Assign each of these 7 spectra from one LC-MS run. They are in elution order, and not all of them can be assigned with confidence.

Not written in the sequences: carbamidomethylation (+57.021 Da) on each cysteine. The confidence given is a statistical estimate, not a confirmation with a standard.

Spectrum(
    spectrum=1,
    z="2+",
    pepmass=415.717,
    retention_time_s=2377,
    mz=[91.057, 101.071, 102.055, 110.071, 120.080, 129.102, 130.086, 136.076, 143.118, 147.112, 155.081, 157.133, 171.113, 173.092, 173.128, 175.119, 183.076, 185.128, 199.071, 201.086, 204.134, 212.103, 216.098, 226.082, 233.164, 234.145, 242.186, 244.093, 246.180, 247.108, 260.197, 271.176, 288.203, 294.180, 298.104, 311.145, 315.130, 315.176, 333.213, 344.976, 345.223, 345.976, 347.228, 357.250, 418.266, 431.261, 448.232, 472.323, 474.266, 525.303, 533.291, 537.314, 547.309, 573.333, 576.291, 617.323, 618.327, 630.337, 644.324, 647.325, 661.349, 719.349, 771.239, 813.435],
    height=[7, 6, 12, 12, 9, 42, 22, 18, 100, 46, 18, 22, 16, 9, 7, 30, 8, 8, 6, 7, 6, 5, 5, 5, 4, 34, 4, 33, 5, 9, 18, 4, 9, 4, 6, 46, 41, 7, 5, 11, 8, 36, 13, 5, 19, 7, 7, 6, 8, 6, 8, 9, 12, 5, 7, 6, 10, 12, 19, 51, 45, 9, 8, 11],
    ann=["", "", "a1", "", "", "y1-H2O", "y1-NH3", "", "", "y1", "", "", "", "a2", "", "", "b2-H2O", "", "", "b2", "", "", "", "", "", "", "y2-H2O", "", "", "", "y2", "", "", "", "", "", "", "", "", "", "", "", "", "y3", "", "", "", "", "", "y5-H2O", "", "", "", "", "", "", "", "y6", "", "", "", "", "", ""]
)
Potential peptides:
* EASEGPLK (0.65)
* another sequence or form (0.35)
Likely interfering peptide: GLNEAISK, 2+, precursor 416.23. Ions: b2 171.113, y2 234.145, y3 347.228, y4 418.266, y5 547.309, y6 661.349

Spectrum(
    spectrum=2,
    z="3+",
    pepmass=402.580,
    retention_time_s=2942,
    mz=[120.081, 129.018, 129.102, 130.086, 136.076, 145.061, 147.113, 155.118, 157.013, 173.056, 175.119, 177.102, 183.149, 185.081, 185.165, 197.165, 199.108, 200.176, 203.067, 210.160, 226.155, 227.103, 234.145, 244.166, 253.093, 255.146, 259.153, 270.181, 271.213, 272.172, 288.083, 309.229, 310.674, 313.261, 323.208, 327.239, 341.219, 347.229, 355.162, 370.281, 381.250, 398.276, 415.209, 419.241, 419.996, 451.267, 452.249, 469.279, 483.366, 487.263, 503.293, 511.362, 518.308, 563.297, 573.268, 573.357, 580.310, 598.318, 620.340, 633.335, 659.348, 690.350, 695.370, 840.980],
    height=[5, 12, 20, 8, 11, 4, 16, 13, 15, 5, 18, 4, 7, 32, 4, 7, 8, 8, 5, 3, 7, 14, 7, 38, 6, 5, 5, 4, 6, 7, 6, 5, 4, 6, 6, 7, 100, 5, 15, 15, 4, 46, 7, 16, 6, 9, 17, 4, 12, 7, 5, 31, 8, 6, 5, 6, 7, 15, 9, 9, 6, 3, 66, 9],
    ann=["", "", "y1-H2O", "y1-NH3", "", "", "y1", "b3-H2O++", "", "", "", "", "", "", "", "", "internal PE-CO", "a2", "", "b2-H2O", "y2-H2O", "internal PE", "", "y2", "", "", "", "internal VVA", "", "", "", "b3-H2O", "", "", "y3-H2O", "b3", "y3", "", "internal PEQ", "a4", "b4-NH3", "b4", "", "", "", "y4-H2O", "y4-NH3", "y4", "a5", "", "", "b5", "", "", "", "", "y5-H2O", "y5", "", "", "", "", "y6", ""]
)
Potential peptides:
* KVVALPEQPPK (0.99)
Theoretical neutral mass: 1204.7180 Da
Matched intensity: 63%
Order not fixed by the main ion series: K1-V3
Likely interfering peptide: GDDVFPR, 2+, precursor 403.20. Ions: b2 173.056, y1 175.119, y2 272.172, b3 288.083, y3 419.241, y4 518.308, y5 633.335

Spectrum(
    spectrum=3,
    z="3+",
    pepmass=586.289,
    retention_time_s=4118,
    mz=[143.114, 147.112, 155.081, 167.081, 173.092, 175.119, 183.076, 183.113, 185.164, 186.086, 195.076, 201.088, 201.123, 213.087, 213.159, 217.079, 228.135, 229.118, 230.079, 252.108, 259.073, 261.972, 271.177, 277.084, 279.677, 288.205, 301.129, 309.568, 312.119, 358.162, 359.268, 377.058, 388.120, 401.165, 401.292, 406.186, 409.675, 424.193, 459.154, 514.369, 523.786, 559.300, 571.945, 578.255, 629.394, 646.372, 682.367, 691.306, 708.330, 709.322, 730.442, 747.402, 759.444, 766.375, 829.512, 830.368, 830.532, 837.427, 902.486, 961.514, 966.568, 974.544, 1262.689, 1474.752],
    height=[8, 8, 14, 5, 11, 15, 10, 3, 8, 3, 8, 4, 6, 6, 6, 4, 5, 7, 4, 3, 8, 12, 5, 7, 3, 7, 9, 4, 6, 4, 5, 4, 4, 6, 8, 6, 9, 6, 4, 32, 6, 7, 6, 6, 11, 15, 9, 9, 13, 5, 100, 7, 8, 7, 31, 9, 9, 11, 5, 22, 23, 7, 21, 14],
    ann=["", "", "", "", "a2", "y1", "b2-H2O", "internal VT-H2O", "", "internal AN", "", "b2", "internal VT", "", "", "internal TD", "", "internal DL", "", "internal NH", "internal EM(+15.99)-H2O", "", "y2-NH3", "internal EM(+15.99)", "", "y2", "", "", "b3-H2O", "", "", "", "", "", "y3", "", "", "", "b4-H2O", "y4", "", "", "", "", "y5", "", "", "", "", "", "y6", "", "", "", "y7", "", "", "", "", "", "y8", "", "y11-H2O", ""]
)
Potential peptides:
* EAEM(+15.99)EANHVTDLIIR (0.99)
Theoretical neutral mass: 1755.8461 Da
Matched intensity: 51%
Order not fixed by the main ion series: E1-A2, E3-N7

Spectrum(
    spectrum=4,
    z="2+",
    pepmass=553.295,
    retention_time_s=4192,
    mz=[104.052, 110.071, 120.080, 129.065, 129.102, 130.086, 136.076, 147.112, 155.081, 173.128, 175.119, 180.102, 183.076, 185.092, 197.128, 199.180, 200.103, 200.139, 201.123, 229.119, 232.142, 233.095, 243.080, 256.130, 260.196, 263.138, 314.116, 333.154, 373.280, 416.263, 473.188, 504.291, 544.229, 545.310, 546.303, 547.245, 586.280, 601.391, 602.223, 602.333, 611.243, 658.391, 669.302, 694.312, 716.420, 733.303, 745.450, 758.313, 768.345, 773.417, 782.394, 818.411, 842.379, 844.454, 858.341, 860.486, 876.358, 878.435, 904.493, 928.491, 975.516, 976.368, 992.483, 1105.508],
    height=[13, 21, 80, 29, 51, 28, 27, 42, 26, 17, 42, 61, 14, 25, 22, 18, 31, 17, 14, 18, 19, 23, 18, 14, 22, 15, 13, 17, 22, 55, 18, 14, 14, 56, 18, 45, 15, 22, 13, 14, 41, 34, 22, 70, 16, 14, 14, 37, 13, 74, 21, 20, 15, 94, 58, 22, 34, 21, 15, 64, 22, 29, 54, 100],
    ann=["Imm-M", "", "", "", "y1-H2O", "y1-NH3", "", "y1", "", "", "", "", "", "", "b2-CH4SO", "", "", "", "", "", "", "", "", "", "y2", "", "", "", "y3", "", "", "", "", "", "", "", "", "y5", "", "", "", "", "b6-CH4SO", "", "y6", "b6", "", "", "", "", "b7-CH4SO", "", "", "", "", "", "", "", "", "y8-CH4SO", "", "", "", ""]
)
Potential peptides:
* IM(+15.99)EDIDLIK (0.90)
Theoretical neutral mass: 1104.5737 Da
Matched intensity: 18%
Order not fixed by the main ion series: I1-E3, I5-D6

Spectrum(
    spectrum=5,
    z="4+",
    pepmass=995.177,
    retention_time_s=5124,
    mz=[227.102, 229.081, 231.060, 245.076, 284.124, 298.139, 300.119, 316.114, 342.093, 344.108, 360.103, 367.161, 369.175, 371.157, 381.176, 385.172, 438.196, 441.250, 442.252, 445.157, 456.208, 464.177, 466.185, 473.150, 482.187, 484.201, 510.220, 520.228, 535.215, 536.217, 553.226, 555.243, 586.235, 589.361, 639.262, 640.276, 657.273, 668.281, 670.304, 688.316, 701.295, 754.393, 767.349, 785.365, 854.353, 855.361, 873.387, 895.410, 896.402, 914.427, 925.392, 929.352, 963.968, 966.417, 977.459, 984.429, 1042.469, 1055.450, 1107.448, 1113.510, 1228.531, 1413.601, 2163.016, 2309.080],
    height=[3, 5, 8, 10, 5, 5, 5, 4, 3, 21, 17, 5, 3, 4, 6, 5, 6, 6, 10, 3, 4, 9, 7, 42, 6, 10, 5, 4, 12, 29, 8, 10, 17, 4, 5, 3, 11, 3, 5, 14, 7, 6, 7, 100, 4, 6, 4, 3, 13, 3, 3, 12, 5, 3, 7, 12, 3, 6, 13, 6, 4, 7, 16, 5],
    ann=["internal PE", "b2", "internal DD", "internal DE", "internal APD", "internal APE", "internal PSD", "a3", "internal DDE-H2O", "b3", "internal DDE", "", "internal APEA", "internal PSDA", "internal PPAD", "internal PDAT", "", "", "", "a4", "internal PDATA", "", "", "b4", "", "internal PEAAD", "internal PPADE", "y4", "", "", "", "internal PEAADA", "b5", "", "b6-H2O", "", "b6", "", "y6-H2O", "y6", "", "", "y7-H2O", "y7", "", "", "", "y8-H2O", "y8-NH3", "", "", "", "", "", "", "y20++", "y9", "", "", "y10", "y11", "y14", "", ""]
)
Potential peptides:
* (+42.01)-ADDELAPDATAVDDAQPSDAPEAADAGGADAEQPPADEEK (0.90)
Theoretical neutral mass: 3976.6730 Da
Matched intensity: 65%
Order not fixed by the main ion series: A1-D2, P7-A20, P21-A26, G27-A29, E32-Q33, P35-A36, D37-K40

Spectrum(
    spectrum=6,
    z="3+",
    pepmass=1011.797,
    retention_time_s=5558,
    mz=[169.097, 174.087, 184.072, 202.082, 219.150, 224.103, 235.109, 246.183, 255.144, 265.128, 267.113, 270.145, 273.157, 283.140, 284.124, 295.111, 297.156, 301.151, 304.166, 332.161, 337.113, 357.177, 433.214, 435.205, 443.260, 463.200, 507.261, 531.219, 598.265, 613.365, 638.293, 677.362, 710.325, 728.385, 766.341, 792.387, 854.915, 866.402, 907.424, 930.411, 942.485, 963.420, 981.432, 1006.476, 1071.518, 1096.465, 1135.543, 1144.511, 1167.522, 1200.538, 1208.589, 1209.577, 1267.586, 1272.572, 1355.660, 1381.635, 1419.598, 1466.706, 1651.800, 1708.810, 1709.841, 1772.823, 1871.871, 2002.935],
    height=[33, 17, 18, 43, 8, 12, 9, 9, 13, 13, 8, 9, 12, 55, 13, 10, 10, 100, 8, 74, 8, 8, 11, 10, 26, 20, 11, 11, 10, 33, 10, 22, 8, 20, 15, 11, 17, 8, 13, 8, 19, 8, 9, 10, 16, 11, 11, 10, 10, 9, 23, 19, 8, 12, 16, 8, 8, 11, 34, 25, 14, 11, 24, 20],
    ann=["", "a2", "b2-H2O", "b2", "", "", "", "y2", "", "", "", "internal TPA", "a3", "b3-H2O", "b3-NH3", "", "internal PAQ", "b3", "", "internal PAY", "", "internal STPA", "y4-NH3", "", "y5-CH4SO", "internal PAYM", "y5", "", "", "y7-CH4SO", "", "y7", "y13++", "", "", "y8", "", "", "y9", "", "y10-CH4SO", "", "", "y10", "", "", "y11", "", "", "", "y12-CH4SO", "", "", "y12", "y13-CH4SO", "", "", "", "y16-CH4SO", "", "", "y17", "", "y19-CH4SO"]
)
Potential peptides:
* NSVFSTPAYMYGPAQFHEVDDGIGGM(+15.99)VK (0.90)
Theoretical neutral mass: 3032.3684 Da
Matched intensity: 62%
Order not fixed by the main ion series: N1-S2, F4-Y11, G12-Q15, G22-I23, G24-M26, V27-K28

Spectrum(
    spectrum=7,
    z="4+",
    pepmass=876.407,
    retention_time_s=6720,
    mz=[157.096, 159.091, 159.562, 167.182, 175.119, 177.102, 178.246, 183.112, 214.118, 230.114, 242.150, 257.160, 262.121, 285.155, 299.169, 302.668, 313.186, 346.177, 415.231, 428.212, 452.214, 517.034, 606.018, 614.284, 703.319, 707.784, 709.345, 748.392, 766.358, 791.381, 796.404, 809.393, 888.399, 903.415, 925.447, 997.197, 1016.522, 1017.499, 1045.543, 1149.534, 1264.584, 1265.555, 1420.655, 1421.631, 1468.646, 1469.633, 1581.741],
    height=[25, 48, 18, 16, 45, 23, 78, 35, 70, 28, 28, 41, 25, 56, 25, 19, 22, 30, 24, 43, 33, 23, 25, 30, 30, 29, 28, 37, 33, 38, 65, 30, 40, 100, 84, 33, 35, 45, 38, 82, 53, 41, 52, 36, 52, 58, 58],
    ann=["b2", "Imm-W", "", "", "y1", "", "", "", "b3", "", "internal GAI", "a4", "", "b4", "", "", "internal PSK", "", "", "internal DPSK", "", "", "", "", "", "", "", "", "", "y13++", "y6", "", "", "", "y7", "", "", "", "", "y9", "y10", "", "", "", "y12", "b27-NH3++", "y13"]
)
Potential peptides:
* GVGAIDPSKDWSANFTQM(+15.99)LGFDSHEFTELMR (0.90)
Theoretical neutral mass: 3501.5969 Da
Matched intensity: 46%
Order not fixed by the main ion series: G1-V2, I5-M18, G20-F21, S23-H24, F26-M30

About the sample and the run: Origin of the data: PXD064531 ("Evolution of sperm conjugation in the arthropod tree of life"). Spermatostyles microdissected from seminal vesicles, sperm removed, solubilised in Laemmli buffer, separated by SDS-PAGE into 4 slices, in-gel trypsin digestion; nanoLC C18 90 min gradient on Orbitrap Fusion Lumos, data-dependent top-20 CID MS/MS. The sample: organism: Cuerna striata; material: spermatostyles (pooled from several males); extract: SDS-PAGE gel slice, in-gel tryptic digest; fraction: gel slice 3. For digestion, trypsin was used. The experiment used Orbitrap Fusion Lumos as its mass spectrometer.